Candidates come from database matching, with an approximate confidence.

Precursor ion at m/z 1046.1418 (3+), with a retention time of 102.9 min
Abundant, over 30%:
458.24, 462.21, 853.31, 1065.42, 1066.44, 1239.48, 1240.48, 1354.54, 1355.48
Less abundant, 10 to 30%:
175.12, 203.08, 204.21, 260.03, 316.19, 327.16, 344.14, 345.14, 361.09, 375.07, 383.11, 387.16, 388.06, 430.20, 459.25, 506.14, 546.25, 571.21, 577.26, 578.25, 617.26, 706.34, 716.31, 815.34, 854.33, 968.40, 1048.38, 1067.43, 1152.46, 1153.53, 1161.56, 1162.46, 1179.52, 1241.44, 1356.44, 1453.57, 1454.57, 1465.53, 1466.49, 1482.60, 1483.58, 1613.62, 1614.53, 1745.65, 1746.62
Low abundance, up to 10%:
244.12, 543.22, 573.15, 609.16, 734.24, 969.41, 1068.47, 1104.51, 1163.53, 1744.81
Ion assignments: 175.12: y1; 203.08: b2; 316.19: b3; 344.14: y2-17; 361.09: y2; 387.16: b4; 430.20: a5; 458.24: b5; 459.25: b5+i; 462.21: y3; 571.21: b6; 577.26: y4; 706.34: y5; 716.31: b7-18; 734.24: b7; 853.31: y6; 854.33: y6+i; 968.40: y7; 969.41: y7+i; 1048.38: y8-17; 1065.42: y8; 1066.44: y8+i; 1152.46: y9; 1153.53: y9+i; 1161.56: b11-18; 1162.46: b11-18+i; 1179.52: b11; 1239.48: y10; 1240.48: y10+i; 1354.54: y11; 1355.48: y11+i; 1465.53: y12-17; 1482.60: y12; 1483.58: y12+i; 1613.62: y13; 1744.81: y14; 1745.65: y14+i
Proposed sequence: AMLAAIYNTTELVMMQDSSPDFEDTWR via the M+1 peak
ID confidence: favoured
Competing matches: AMLAAIYNTTELVMMQ[Deamidated]DSSPDFEDTWR [outside chance]
The extra dalton could be deamidation or an isotope peak.
Source protein: Ubiquinone biosynthesis protein COQ9, mitochondrial (COQ9, O75208); Location: 245-271; Species: Homo sapiens

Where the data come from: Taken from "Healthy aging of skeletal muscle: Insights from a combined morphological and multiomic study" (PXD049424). Origin (species): Homo sapiens. Sample details: material: skeletal muscle biopsy; clinical group: healthy (no neuromuscular disorder); extract: whole tissue protein lysate, tryptic digest. Peptides were produced with trypsin as the protease. The instrument was Orbitrap Fusion Lumos, and the fragmentation method was HCD. Fragment masses are of low resolution, good to about 0.5 m/z.